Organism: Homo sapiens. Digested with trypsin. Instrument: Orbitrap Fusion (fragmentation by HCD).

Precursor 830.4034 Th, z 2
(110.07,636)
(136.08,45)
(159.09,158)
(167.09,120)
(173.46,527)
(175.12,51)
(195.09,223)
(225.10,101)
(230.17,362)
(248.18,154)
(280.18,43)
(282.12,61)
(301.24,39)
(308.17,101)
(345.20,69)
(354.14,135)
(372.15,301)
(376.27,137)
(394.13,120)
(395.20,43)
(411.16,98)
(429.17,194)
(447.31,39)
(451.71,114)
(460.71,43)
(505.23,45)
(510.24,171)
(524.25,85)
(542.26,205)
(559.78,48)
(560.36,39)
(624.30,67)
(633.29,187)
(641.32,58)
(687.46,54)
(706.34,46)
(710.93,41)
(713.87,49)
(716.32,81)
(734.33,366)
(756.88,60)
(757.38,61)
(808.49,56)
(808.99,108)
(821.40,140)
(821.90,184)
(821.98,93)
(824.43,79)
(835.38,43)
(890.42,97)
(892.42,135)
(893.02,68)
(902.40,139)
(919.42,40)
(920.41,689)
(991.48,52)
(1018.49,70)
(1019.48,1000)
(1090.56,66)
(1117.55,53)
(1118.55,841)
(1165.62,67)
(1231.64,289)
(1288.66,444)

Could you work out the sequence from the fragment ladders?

Charge 2+ and m/z 830.4034 put the neutral mass of the precursor at 1658.792 Da.

We read the y series from the C-terminus, starting from water plus a proton (19.018):
y? 372.15: +353.13 = unidentified residues
y? 429.17: +57.02 = G
y? 542.26: +113.09 = L/I
y? 641.32: +99.06 = V
Last y -> MH+ (whole peptide): 1018.48 = unidentified residues

The b-ion series, read from the N-terminus, with a start of 1.007 (one proton):
b1 345.20: +344.19 = D with the terminal +229.16
b2 505.23: +160.03 = C(+57.02)
b? 633.29: +128.06 = a gap that may be Q, or A + G (this step gives no order)
b? 734.33: +101.04 = T
b? 920.41: +186.08 = W
b? 1019.48: +99.07 = V
b? 1118.55: +99.07 = V
b? 1231.64: +113.09 = L/I
b? 1288.66: +57.02 = G
Whole peptide (MH+, less water) minus the last b ion: 353.13 = unidentified residues

The steps fix (+229.16)-DC(+57.02)<128.06>TWVVLG<353.13>, where a mass stands for residues that they leave open. Each L may be isoleucine.

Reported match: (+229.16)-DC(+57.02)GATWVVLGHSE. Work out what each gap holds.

The gap of 128.06 is GA, calculated 128.059.
The gap of 353.13 is HSE, calculated 353.134.
Calculated mass 1658.793 Da; observed 1658.792 Da.

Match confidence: 99%
Matched peaks: y3 at 372.15, y4 at 429.17, y5 at 542.26, y6 at 641.32, b1 at 345.20, b2 at 505.23, b4 at 633.29, b5 at 734.33, b6 at 920.41, b7 at 1019.48, b8 at 1118.55, b9 at 1231.64, b10 at 1288.66, b12 2+ at 756.88, y3-H2O at 354.14, y4-H2O at 411.16, y5-H2O at 524.25, b5-H2O at 716.32, b6-H2O at 902.40, a5 at 706.34, a6 at 892.42, a7 at 991.48, a8 at 1090.56, prec-H2O 2+ at 821.40, GH-CO internal at 167.09, GH internal at 195.09, HS internal at 225.10, GHS internal at 282.12, LGH internal at 308.17, LGHS internal at 395.20, Imm-H at 110.07, Imm-W at 159.09, cleaved tag at 230.17, b12 2+ 13C at 757.38, prec-H2O 2+ 13C at 821.90